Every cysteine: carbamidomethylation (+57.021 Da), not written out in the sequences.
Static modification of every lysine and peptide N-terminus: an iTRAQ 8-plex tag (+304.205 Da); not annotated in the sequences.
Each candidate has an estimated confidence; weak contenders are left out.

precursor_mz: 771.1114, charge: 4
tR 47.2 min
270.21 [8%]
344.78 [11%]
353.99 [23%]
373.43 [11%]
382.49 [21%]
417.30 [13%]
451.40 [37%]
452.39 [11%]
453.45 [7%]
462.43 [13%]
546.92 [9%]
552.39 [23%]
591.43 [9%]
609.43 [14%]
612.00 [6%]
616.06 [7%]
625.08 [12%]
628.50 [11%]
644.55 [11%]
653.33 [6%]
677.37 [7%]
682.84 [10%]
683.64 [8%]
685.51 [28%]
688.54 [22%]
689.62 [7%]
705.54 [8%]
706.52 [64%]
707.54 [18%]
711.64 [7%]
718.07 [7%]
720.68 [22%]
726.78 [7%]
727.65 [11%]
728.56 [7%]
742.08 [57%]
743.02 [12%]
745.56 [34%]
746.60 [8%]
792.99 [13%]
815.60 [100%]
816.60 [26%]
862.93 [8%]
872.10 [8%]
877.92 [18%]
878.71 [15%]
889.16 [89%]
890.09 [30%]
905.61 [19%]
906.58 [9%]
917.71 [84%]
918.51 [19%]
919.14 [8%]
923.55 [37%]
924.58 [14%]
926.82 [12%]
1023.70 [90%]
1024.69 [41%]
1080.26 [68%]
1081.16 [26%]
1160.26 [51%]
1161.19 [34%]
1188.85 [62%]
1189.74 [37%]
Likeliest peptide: DM(+15.99)HGDSEYNIM(+15.99)FGPDICGPGTK, 99%
PTMs: oxidation on M2 and oxidation on M11
Chemical formula: C117[13C]14H201N33[15N]2O44S3
Monoisotopic mass: 3080.4139 Da
Precursor mass error: +0.8 ppm
Share of listed intensity explained: 65%
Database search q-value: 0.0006
Observed mass: 3080.416 Da
Stretches of unproven order: D1-E7, P14-D15
Assigned peaks: 451.40 = y1, 552.39 = y2, 609.43 = y3, 706.52 = y4, 353.99 = y4^2+, 382.49 = y5^2+, 923.55 = y6, 462.43 = y6^2+, 625.08 = y9^2+, 653.33 = y10^2+, 726.78 = y11^2+, 546.92 = b7^2+, 628.50 = b8^2+, 685.51 = b9^2+, 742.08 = b10^2+, 815.60 = b11^2+, 889.16 = b12^2+, 917.71 = b13^2+, 1023.70 = b15^2+, 1080.26 = b16^2+, 1160.26 = b17^2+, 1188.85 = b18^2+, 591.43 = y3-H2O, 688.54 = y4-H2O, 718.07 = y11-H2O^2+, 452.39 = y1 isotope, 689.62 = y4-H2O isotope, 707.54 = y4 isotope, 924.58 = y6 isotope

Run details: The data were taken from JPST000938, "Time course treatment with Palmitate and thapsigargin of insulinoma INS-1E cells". The origin of the sample is Rattus rattus. Recorded for this sample: material: INS-1E insulinoma cells; strain: INS-1E. Protein cleavage by trypsin. Instrument and fragmentation method: LTQ Orbitrap Velos, CID. Fragment m/z values are accurate only to about 0.5.